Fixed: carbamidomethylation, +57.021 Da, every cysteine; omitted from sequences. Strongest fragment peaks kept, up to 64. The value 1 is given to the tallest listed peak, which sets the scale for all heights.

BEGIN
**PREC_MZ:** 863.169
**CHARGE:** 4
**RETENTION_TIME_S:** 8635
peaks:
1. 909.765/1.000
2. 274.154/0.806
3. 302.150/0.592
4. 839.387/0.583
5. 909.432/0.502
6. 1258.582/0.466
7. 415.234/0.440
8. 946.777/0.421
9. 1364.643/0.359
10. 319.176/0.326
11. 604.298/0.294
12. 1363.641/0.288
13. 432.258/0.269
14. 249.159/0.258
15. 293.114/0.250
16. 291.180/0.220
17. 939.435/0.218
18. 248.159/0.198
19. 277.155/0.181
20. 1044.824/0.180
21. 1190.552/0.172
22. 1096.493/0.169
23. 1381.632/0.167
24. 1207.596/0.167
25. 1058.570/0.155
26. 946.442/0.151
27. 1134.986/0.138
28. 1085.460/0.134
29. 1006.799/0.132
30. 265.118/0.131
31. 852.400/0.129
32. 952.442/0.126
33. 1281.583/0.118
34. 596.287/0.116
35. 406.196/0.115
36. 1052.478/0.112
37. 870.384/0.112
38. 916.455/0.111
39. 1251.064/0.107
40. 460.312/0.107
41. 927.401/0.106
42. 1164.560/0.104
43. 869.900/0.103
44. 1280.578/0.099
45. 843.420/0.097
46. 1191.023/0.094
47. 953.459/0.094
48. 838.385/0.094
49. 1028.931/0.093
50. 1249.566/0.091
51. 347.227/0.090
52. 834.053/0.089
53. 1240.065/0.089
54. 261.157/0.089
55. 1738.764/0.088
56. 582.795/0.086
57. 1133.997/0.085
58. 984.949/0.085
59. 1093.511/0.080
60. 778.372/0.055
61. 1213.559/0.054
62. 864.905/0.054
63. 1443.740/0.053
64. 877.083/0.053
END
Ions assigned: y2 at 248.159, y3 at 347.227, y4 at 460.312, y9 at 1058.570, y14 at 1738.764, y14 2+ at 869.900, y15 2+ at 927.401, y17 2+ at 1052.478, y21 2+ at 1258.582, y21 3+ at 839.387, y22 3+ at 877.083, y23 2+ at 1363.641, y23 3+ at 909.432, y24 3+ at 952.442, y25 3+ at 1006.799, y27 3+ at 1093.511, b2 at 319.176, b3 at 432.258, y21-H2O 2+ at 1249.566, b2-NH3 at 302.150, b3-NH3 at 415.234, b15-NH3 2+ at 916.455, a2 at 291.180, internal LY-CO at 249.159, internal FL at 261.157, internal YE-CO at 265.118, internal LY at 277.155, internal YE at 293.114, internal LYE at 406.196, y23 3+ 13C at 909.765
Candidate sequences:
  (carb)-KFLYEPLPVESHLDHCMHDHFNAEIVTK: 0.99
Modifications: carbamylation on the N-terminus; Calculated monoisotopic mass: 3448.6333 Da; Intensity explained: 58%; Cleavages seen: 14 of 27; Protein: U5 small nuclear ribonucleoprotein 200 kDa helicase (SNRNP200, O75643); Measured neutral mass: 3448.647 Da; Residues whose order the peaks leave open: P8-S11, H12-L13, H15-D19, H20-E24, T27-K28

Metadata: Organism(s): Homo sapiens. Proteolysis: trypsin. Peptide fragmentation: HCD.